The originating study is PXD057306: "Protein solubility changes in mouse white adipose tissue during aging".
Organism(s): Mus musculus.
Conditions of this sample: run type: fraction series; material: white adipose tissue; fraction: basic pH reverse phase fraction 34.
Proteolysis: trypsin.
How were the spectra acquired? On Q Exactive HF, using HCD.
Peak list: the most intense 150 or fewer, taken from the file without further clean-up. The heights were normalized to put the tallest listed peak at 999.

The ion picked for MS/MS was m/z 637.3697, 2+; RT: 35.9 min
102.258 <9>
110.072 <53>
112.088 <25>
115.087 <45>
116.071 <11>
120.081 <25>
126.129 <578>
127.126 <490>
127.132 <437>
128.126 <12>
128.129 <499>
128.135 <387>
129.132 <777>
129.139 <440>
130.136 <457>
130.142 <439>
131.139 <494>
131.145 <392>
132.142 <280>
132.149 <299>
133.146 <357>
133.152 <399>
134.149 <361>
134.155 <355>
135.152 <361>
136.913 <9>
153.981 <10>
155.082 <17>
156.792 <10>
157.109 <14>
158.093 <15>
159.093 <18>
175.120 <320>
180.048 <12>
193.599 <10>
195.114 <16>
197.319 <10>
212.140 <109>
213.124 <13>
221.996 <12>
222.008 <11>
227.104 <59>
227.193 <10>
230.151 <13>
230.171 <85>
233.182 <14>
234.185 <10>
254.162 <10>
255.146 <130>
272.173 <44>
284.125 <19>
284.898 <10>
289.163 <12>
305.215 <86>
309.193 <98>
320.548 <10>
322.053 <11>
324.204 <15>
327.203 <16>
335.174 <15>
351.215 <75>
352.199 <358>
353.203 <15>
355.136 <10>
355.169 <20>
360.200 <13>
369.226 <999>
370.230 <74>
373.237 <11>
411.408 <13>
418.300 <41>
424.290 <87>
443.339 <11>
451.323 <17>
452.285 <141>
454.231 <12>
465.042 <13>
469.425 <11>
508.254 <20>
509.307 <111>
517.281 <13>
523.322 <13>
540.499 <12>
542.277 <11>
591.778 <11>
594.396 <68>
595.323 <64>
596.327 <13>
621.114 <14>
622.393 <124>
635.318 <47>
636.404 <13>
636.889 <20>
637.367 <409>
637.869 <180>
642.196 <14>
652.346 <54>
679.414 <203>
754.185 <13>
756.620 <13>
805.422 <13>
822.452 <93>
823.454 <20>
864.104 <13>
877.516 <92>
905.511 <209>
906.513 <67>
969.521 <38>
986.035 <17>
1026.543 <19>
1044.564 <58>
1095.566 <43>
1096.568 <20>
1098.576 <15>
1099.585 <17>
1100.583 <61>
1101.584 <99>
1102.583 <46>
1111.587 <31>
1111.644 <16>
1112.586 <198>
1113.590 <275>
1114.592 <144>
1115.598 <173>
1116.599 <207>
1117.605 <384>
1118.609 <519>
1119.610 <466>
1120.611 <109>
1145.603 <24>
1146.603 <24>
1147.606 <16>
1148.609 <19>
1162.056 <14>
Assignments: 175.120 -> y1 | 272.173 -> y2 | 369.226 -> y3 | 595.323 -> y5 | 652.346 -> y6 | 822.452 -> y8 | 452.285 -> b1 | 509.307 -> b2 | 622.393 -> b3 | 679.414 -> b4 | 905.511 -> b6 | 157.109 -> y1-H2O | 158.093 -> y1-NH3 | 254.162 -> y2-H2O | 255.146 -> y2-NH3 | 351.215 -> y3-H2O | 352.199 -> y3-NH3 | 289.163 -> y5-H2O 2+ | 635.318 -> y6-NH3 | 805.422 -> y8-NH3 | 424.290 -> a1 | 594.396 -> a3 | 877.516 -> a6 | 637.367 -> precursor 2+ | 155.082 -> internal-GP | 195.114 -> internal-PP | 227.104 -> internal-PE | 284.125 -> internal-GPE | 112.088 -> R-NH3 immonium | 120.081 -> F immonium | 305.215 -> cleaved tag | 126.129 -> reporter | 127.126 -> reporter | 127.132 -> reporter | 128.126 -> reporter | 128.129 -> reporter | 128.135 -> reporter | 129.132 -> reporter | 129.139 -> reporter | 130.136 -> reporter | 130.142 -> reporter | 131.139 -> reporter | 131.145 -> reporter | 132.142 -> reporter | 132.149 -> reporter | 133.146 -> reporter | 133.152 -> reporter | 134.149 -> reporter | 134.155 -> reporter | 135.152 -> reporter | 353.203 -> y3-NH3 iso1 | 370.230 -> y3 iso1 | 596.327 -> y5 iso1 | 637.869 -> precursor 2+ iso1 | 823.454 -> y8 iso1 | 906.513 -> b6 iso1
Hits:
1) [TMTpro]-FGLGPEPPR	99%
Modifications: a TMTpro tag on the N-terminus
Molecular formula: C53[13C]7H93N13[15N]2O15
Calculated mass: 1272.7151 Da
Mass error: +7.6 ppm
Share of listed intensity explained: 75%
Backbone bonds with an ion: 7 of 8
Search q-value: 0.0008
Protein match: Acyl-coenzyme A diphosphatase NUDT19 (Nudt19, P11930)
Protein positions: 74-82
Species: Mus musculus
Stretches of unproven order: P5-E6